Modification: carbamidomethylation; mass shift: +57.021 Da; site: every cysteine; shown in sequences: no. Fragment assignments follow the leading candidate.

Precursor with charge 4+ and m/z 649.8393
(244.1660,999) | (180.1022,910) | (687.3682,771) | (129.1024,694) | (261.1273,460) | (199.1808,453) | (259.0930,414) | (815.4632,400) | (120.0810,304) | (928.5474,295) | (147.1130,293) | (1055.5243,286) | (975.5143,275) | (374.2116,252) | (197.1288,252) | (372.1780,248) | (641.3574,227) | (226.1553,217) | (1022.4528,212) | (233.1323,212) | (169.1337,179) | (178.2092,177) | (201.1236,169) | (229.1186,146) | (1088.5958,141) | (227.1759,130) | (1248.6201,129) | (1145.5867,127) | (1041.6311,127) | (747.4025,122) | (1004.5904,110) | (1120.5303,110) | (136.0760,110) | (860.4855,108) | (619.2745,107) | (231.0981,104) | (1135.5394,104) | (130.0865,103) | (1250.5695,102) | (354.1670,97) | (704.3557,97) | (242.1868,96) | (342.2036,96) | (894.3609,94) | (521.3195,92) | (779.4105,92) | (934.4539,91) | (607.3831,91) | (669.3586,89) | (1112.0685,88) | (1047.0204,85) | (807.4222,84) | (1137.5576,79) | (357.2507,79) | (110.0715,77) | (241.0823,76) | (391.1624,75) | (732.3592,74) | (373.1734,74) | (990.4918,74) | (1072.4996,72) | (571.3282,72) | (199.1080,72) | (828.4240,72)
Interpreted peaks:
- y1 +K, 147.11
- y2 +P, 244.17
- y3 +L, 357.25
- y6 +ENF, 747.40
- y7 +I, 860.49
- y8 +D, 975.51
- y9 +I, 1088.60
- y17^2, 1055.52
- y18^2 +I, 1112.07
- y19^3 +L, 779.41
- y20^3 +M(ox), 828.42
- b2 +IM(ox), 261.13
- b3 +L, 374.21
- b17^2, 1047.02
- y1-H2O, 129.10
- y1-NH3, 130.09
- y2-H2O, 226.16
- b2-CH4SO, 197.13
- a2, 233.13
- int. IDI, 342.20
- int. ENF, 391.16
- imm. F, 120.08
- imm. Y, 136.08
Top candidate: IM(ox)LISNEDREYKIDIENFLPK - confident
Formula: C116H186N28O37S | Monoisotopic mass: 2595.3254 Da | Explained intensity: 43% | Order not shown by the fragments: S5-K12, E16-N17

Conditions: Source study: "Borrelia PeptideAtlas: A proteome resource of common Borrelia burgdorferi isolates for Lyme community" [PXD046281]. Sample species: Borreliella burgdorferi. Recorded for this sample: run type: fraction series; strain: B31-5A4; extract: total proteome, high pH reversed-phase fractionation; fraction: fraction 8.